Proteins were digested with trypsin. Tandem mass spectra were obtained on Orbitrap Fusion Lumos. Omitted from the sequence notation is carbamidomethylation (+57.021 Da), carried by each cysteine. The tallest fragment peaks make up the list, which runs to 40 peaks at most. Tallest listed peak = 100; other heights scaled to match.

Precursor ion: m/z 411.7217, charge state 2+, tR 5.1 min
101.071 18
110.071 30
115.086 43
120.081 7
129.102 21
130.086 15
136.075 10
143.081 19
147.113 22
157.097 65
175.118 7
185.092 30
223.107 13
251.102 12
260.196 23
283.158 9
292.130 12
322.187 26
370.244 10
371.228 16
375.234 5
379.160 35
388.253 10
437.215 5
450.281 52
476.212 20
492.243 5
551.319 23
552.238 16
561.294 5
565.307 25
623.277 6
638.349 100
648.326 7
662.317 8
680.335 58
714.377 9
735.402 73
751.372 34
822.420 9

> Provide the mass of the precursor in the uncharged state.
821.429 Da; that is (m/z − 1.00728) times 2.

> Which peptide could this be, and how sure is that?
{"SPSYQIK": "very high, 99%"}

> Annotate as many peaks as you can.
101.071 imm. Q, 129.102 y1-H2O, 130.086 y1-NH3, 136.075 imm. Y, 147.113 y1, 157.097 a2, 185.092 b2, 223.107 int SY-CO, 251.102 int SY, 260.196 y2, 292.130 int YQ, 370.244 y3-H2O, 371.228 y3-NH3, 379.160 int SYQ, 388.253 y3, 476.212 int PSYQ, 492.243 int SYQI, 551.319 y4, 638.349 y5, 735.402 y6